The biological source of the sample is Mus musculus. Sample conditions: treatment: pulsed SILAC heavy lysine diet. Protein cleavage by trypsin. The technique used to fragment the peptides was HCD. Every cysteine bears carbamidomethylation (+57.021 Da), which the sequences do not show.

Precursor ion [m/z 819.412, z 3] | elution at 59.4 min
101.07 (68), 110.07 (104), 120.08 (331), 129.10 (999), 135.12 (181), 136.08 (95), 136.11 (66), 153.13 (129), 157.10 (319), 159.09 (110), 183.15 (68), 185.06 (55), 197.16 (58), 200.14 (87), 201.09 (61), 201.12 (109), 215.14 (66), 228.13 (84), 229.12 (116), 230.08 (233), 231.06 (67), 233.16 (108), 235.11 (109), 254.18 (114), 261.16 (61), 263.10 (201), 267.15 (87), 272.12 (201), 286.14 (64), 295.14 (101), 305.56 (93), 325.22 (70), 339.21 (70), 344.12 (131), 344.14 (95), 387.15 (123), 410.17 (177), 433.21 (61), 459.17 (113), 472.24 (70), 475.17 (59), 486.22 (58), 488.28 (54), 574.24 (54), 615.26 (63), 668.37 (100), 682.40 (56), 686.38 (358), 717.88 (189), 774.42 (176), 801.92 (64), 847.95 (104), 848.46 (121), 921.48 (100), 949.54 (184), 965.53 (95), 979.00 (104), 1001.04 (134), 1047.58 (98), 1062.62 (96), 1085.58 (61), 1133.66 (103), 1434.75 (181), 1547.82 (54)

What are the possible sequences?
#1 GVDDLDFFIGDEAIEK[+6.0201]PTYATK[+6.0201], firm

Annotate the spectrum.
ion	m/z
y1	153.13
y2	254.18
y3	325.22
y4	488.28
y6	686.38
y8	949.54
y9	1062.62
y10	1133.66
y13	1434.75
y13^2	717.88
y14	1547.82
y14^2	774.42
y15^2	847.95
y16^2	921.48
y17^2	979.00
b2	157.10
b3	272.12
b4	387.15
b6	615.26
y1-18	135.12
y1-17	136.11
y6-18	668.37
a2	129.10
internal EA	201.09
internal DL-28	201.12
internal DL	229.12
internal DD	231.06
internal FI-28	233.16
internal YA	235.11
internal FI	261.16
internal DF	263.10
internal FF-28	267.15
internal IGD	286.14
internal FF	295.14
internal DDL	344.14
internal DFF	410.17
internal FIGD	433.21
internal DDLD	459.17
imm(F)	120.08
imm(Y)	136.08
y15^2 13C	848.46

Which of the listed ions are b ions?
b2, b3, b4 and b6.

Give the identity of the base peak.
The signal at m/z 129.10 corresponds to a2, namely the first 2 residues (GV), charge 1+, minus CO.